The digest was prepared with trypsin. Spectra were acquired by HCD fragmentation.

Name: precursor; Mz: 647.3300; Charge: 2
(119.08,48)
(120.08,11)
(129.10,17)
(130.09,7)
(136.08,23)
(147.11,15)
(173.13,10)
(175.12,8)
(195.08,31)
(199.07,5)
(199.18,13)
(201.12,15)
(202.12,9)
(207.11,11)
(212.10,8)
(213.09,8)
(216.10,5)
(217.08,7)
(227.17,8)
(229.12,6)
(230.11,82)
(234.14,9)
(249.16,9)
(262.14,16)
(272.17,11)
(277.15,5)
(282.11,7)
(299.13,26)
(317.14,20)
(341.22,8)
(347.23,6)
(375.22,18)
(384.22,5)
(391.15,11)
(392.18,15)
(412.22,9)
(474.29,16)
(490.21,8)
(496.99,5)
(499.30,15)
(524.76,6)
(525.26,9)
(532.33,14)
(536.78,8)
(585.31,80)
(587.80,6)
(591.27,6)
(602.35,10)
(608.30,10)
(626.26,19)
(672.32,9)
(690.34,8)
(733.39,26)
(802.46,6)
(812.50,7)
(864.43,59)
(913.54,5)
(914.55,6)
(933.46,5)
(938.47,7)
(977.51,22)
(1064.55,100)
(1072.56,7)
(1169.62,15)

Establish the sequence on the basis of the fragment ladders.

The neutral mass is 1292.645 Da for the 2+ precursor at m/z 647.3300.

y series, read from the C-terminus, starting from water plus a proton (19.018):
y1 147.11: +128.09 = K
y2 262.14: +115.03 = D
y3 375.22: +113.08 = L/I
y4 474.29: +99.07 = V
y5 602.35: +128.06 = Q
y6 733.39: +131.04 = M
y7 864.43: +131.04 = M
y8 977.51: +113.08 = L/I
y9 1064.55: +87.04 = S
From: last y ion; to: whole peptide (MH+); difference: 229.10 = a gap consistent with Q + T

For the b series, read from the N-terminus and start from a proton (1.007):
b2 230.11: +229.10 = a gap consistent with Q + T
b3 317.14: +87.03 = S

These steps get as far as [gap 229.10]SLMMQVLDK, leaving the gaps open. Any L could be I.

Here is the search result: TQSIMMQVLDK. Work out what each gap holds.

229.10: TQ, 229.106 by calculation
The whole peptide comes to 1292.647 Da, against 1292.645 measured.

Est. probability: 99%
Identified fragments:
y1-H2O	129.10
y1-NH3	130.09
y1	147.11
internal SI-CO	173.13
internal SI	201.12
a2	202.12
b2-H2O	212.10
b2-NH3	213.09
internal QS	216.10
internal LD	229.12
b2	230.11
y2	262.14
b3-H2O	299.13
b3	317.14
internal QVL	341.22
y3	375.22
internal MMQ	391.15
b4-H2O	412.22
y4	474.29
internal MMQV	490.21
y10-H2O++	587.80
y5	602.35
y6	733.39
y7	864.43
y8	977.51
y9	1064.55